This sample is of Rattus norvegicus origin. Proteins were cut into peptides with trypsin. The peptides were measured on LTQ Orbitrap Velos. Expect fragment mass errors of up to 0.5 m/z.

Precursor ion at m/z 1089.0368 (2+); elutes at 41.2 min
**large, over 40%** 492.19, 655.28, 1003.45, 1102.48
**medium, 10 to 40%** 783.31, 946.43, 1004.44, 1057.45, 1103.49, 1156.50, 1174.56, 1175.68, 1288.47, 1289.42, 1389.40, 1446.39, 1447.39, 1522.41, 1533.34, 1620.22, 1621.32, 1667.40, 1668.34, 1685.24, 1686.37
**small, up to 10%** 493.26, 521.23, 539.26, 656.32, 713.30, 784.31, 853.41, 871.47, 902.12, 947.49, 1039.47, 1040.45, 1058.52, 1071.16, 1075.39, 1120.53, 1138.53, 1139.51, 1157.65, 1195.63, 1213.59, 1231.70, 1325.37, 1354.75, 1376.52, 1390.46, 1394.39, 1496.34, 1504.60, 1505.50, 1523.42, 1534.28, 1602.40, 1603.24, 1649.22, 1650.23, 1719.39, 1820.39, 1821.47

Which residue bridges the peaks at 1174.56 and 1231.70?
The spacing comes out at 57.14. That corresponds to glycine (G), residue mass 57.02.

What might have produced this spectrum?
VGSITVSSGTWVGYQYPGYR
Certainty: 99%

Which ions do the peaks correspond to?
y8	1003.45
y4	492.19
y9	1102.48
y5	655.28
y8 isotope	1004.44
b12-H2O	1156.50
y6	783.31
y10	1288.47
b11-H2O	1057.45
b12	1174.56
y9 isotope	1103.49
y10 isotope	1289.42
y7	946.43
b12 isotope	1175.68
b15-H2O	1504.60
b11-H2O isotope	1058.52
y19^2	1039.47
b10-H2O	871.47
y7 isotope	947.49
y5 isotope	656.32
b12-H2O isotope	1157.65
b14-H2O	1376.52
y6 isotope	784.31
y4 isotope	493.26
b11	1075.39
b13	1231.70
b6-H2O	539.26
b13-H2O	1213.59
b8-H2O	713.30
b15-H2O isotope	1505.50

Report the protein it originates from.
Beta-crystallin B1 (Crybb1, P02523), residues 181 to 200.

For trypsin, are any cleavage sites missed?
Missed cleavages: none.

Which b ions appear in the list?
b11, b12 and b13.